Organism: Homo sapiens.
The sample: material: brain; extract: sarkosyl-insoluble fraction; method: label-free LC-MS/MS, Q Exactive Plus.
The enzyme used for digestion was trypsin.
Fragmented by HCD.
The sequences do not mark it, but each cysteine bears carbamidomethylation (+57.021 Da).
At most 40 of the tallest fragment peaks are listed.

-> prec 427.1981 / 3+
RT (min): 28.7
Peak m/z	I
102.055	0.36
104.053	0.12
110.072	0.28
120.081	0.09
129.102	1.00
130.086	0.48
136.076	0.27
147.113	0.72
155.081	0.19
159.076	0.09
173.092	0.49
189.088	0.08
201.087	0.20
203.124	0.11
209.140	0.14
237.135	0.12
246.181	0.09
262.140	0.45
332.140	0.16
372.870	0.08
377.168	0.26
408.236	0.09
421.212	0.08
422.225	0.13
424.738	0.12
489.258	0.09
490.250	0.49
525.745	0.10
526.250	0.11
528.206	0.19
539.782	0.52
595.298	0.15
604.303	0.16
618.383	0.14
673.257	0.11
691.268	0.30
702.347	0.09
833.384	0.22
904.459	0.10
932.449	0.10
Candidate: TSHSDYVIDDK 0.99
PTMs: none
Molecular formula: C54H82N14O22
Theoretical neutral mass: 1278.5728 Da
Precursor error: -0.3 ppm
Explained intensity: 51%
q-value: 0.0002
Protein: SH3 and multiple ankyrin repeat domains protein 3 (SHANK3, Q9BYB0)
Location: 635-645
Observed mass: 1278.572 Da
Peptide ends: one end was not made by the enzyme
Stretches of unproven order: T1-S2, H3-D5
Identified fragments: {"147.113": "y1", "262.140": "y2", "377.168": "y3", "490.250": "y4", "189.088": "b2", "528.206": "b5", "691.268": "b6", "129.102": "y1-H2O", "130.086": "y1-NH3", "673.257": "b6-H2O", "110.072": "immonium H", "136.076": "immonium Y"}